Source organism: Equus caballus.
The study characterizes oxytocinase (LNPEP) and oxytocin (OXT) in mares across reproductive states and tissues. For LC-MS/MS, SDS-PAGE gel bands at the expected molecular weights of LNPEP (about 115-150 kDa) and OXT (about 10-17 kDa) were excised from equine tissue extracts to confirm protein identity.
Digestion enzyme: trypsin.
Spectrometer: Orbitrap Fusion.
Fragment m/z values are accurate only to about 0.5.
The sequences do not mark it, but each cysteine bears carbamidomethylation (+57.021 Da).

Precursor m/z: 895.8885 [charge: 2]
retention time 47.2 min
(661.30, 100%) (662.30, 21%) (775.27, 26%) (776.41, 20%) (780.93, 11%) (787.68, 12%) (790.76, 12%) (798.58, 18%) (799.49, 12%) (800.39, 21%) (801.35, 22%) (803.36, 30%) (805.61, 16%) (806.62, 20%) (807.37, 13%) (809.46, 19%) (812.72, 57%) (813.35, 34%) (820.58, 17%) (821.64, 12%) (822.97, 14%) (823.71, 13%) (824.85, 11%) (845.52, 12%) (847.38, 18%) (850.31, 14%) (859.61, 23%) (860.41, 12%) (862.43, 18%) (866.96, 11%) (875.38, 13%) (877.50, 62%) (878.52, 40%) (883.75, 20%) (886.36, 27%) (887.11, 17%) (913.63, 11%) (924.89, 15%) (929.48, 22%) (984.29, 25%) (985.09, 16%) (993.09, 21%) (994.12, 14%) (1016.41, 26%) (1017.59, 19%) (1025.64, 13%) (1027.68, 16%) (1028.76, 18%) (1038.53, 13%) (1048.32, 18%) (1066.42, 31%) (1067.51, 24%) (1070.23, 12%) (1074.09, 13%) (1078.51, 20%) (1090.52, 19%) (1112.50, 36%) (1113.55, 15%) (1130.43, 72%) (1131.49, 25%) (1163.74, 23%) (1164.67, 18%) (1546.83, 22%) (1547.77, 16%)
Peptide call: FFDSFGDLSNP[Oxidation]GAVMGN
How sure: 0.45
Alternatives: FFDSFGDLSNPGAVM[Oxidation]GN (0.25)
The doubt is over which residue is modified.
Labelled peaks for the leading candidate: 661.30 y7 | 662.30 y7+i | 775.27 y8 | 862.43 y9 | 887.11 precursor-18^2 | 929.48 b8 | 1016.41 b9 | 1017.59 b9+i | 1090.52 y11 | 1112.50 b10-18 | 1113.55 b10-18+i | 1130.43 b10 | 1131.49 b10+i